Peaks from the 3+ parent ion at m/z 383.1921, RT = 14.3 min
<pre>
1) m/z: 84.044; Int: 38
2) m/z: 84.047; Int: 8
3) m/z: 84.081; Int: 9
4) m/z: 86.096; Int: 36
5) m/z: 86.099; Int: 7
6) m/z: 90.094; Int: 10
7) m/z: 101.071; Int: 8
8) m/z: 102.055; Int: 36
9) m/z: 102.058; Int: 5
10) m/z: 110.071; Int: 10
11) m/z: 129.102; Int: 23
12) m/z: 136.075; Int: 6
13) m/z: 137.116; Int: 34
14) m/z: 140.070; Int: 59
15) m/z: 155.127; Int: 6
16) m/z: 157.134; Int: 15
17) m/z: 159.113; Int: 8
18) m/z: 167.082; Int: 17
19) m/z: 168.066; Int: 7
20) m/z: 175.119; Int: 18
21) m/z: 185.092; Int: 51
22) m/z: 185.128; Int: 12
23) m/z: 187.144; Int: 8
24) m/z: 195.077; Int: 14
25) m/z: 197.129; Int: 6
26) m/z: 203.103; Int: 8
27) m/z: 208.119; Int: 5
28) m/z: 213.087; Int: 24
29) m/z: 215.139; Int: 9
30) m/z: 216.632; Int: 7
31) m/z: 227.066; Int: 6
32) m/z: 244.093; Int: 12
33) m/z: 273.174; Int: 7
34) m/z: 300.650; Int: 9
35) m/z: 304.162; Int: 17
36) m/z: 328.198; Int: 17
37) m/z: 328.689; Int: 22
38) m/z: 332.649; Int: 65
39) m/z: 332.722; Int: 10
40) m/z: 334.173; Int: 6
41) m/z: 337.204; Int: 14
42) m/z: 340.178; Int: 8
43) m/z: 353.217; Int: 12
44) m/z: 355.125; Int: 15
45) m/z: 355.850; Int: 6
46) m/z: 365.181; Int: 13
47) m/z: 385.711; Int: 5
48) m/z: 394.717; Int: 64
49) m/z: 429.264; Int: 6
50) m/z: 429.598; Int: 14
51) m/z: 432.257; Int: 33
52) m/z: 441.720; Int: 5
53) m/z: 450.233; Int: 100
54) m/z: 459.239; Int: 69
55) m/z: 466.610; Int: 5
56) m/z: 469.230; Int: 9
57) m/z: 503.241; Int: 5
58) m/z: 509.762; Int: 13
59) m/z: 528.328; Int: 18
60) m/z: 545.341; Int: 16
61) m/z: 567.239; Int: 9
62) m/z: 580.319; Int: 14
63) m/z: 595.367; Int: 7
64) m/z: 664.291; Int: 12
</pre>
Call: ETEDQIKER
Confidence: 0.99
Modifications: none
Molecular formula: C46H78N14O20
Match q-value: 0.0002
From protein: Luciferin 4-monooxygenase (Dmel\CG6178, Q9VCC6)
Species: Drosophila melanogaster
Neutral mass: 1146.554 Da
Ion assignments: 84.044 E-H2O immonium, 84.081 K-NH3 immonium, 86.096 L/I immonium, 101.071 Q immonium, 102.055 a(1), 175.119 y(1), 203.103 a(2), 208.119 y(3)-NH3++, 213.087 b(2)-H2O, 216.632 y(3)++, 244.093 DQ internal, 273.174 y(4)++, 304.162 y(2), 328.198 y(5)-H2O++, 328.689 y(5)-NH3++, 337.204 y(5)++, 340.178 y(8)+++, 385.711 y(6)-H2O++, 394.717 y(6)++, 432.257 y(3), 450.233 y(7)-H2O++, 459.239 y(7)++, 509.762 y(8)++, 545.341 y(4)

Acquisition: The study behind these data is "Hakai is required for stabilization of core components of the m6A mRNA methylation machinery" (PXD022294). The sample analysed here came from Drosophila melanogaster. Sample conditions: strain: S2R+; material: cells; silac mix: Hakai knockdown (heavy) vs lacZ control knockdown (light), forward. The sample was digested using trypsin. Mass spectrometer Q Exactive Plus, fragmentation HCD.